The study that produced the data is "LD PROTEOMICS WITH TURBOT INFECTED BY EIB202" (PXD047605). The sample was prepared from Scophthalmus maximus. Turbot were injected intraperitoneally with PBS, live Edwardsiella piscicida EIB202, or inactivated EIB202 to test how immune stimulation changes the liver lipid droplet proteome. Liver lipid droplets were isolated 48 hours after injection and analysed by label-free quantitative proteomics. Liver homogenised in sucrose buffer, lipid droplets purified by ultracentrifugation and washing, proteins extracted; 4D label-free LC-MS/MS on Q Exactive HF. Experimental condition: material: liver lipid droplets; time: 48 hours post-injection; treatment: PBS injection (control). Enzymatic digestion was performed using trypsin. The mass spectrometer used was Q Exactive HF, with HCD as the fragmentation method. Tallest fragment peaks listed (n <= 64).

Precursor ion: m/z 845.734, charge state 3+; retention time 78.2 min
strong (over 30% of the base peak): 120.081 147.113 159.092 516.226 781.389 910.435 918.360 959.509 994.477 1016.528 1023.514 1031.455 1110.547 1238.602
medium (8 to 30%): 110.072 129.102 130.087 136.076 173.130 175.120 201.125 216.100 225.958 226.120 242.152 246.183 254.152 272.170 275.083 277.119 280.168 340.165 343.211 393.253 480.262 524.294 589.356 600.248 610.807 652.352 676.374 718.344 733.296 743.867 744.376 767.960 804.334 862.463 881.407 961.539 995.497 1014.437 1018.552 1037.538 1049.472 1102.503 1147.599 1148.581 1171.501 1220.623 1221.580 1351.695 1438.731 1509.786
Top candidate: EFIWSQEEPQNMGPWSFVAPR
Est. probability: 99%
Other candidates: none
Modifications: none; Matched intensity: 26%; Bond coverage: 10 of 20; Precursor neutral mass: 2534.180 Da
Peak labels:
mz,ion
175.120,y1
272.170,y2
343.211,y3
589.356,y5
676.374,y6
862.463,y7
959.509,y8
480.262,y8++
1016.528,y9
743.867,y13++
277.119,b2
1049.472,b8
1031.455,b8-H2O
340.165,internal PQN
120.081,immonium F
159.092,immonium W